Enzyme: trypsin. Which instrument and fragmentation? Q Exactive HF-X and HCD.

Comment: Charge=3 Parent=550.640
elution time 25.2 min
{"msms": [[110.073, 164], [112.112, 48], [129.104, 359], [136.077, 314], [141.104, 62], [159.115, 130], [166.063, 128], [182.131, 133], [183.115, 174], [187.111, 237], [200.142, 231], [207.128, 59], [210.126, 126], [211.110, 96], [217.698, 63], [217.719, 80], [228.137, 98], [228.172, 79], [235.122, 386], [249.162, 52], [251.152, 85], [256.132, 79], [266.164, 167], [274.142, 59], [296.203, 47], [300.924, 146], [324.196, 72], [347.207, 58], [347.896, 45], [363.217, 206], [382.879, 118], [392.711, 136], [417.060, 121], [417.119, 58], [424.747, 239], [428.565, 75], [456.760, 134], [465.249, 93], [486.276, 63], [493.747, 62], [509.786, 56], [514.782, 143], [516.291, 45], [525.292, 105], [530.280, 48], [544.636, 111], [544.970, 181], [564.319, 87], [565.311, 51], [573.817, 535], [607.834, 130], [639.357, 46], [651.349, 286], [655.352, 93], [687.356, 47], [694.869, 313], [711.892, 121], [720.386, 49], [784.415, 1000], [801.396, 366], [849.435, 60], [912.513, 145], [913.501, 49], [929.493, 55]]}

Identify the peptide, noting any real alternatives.
QVIYPHKPANAQQR
Assignment confidence: very high, 99%

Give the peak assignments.
  784.415 y7
  573.817 y10²⁺
  235.122 internal-PH
  136.077 imm Y
  424.747 b7-H2O²⁺
  200.142 a2
  363.217 internal-PHK
  544.970 parent-NH3³⁺
  266.164 internal-HK
  110.073 imm H
  912.513 y8
  392.711 y7²⁺
  456.760 y8²⁺
  210.126 b2-H2O
  711.892 y12²⁺
  544.636 parent-H2O³⁺
  525.292 y9²⁺
  228.137 b2
  211.110 b2-NH3
  655.352 y11²⁺
  324.196 b3-NH3
  486.276 b4-H2O
  207.128 internal-PH-CO
  720.386 b6-H2O
  687.356 y6